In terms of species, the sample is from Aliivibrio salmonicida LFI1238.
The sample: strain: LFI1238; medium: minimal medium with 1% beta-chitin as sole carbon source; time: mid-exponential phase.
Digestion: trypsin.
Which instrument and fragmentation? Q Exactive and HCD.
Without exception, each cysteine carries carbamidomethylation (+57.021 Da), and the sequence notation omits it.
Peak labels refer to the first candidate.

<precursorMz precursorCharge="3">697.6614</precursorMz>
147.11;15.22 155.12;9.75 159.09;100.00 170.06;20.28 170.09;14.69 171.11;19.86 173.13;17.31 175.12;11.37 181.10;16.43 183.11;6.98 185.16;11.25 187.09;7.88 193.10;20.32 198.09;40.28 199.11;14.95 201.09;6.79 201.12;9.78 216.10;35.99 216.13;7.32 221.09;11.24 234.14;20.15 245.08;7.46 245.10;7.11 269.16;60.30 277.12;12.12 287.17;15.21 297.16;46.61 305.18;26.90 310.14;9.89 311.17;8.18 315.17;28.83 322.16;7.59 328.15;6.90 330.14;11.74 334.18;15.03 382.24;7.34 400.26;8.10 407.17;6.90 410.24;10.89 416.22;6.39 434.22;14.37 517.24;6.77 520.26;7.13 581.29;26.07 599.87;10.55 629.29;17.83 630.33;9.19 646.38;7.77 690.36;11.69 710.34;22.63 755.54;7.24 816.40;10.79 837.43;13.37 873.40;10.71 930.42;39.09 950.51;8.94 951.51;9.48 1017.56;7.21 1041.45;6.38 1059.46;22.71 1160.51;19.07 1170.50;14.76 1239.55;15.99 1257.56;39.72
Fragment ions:
immonium W: 159.09
b4-H2O: 297.16
b3-H2O: 198.09
y11: 1257.56
y8: 930.42
b3: 216.10
b4: 315.17
y3: 305.18
y5: 581.29
y9: 1059.46
y6: 710.34
internal GY-CO: 193.10
y2: 234.14
internal IG: 171.11
y10: 1160.51
y11(2+): 629.29
internal TV-CO: 173.13
internal PT-H2O: 181.10
y11-H2O: 1239.55
y1: 147.11
y3-H2O: 287.17
internal IGY: 334.18
internal PT: 199.11
y4: 434.22
internal EF: 277.12
internal GY: 221.09
b5-H2O: 410.24
b8-H2O: 816.40
y7: 873.40
internal PTE-H2O: 310.14
internal TV: 201.12
b7-H2O: 630.33
y2-H2O: 216.13
internal IGYW: 520.26
internal TV-H2O: 183.11
internal PTE: 328.15
internal GYW: 407.17
internal EA: 201.09
y4-H2O: 416.22
y9-H2O: 1041.45
Possible sequences:
1. GGTVIGYWPTEGYEFEASK (99%)
Formula: C97H135N21O31
Calculated monoisotopic mass: 2089.9633 Da
Mass error: -0.4 ppm
Matched intensity: 73%
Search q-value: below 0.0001
Taxon: Aliivibrio salmonicida
Precursor neutral mass: 2089.962 Da
Residues the ladder does not order: G1-T3, I5-W8
Probable second peptide in the scan: NSQLLFGPFVDR (2+, m/z 696.87): y1 175.12, b3 330.14, y6 690.36, y7 837.43, y8 950.51